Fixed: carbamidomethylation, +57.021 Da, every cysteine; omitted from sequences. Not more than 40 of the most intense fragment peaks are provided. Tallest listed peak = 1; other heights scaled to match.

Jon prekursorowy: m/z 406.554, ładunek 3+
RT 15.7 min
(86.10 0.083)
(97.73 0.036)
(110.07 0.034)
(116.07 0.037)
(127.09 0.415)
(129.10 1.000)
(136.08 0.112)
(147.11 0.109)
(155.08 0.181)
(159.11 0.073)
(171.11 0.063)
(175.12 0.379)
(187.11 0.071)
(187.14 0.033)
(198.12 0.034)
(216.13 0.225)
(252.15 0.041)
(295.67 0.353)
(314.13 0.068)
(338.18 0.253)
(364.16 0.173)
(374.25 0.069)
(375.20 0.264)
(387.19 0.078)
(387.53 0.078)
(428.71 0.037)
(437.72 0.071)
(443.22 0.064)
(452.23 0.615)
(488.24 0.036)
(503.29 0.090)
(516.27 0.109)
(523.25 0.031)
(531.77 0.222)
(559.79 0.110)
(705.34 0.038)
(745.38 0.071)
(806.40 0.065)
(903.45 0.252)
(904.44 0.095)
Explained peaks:
| m/z | ion |
|---|---|
| 159.11 | a2 |
| 175.12 | y1 |
| 187.11 | b2 |
| 198.12 | int SK-H2O |
| 216.13 | int SK |
| 252.15 | y4(2+) |
| 295.67 | y5(2+) |
| 314.13 | int PTD |
| 375.20 | y3 |
| 443.22 | y8-H2O(2+) |
| 452.23 | y8(2+) |
| 503.29 | y4 |
| 516.27 | y9(2+) |
| 559.79 | y10(2+) |
| 705.34 | y6 |
| 806.40 | y7 |
| 903.45 | y8 |
Ranking:
1. VSKPTDSKAER: high
Molecular formula: C50H88N16O19
Calculated monoisotopic mass: 1216.6412 Da
Explained intensity: 46%
Cleavages seen: 9 of 10
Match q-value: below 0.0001
Protein match: Aspartate--tRNA ligase, mitochondrial (DARS2, Q6PI48)
Position in protein: 633-643
Protein's organism: Homo sapiens

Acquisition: Sample organism: Homo sapiens. Experimental condition: strain: M9-ENL1; material: cell lysate; extract: neutravidin pull-down with biotinylated micheliolide probe. The peptides result from digestion with trypsin. Instrument and fragmentation method: Q Exactive Plus, HCD.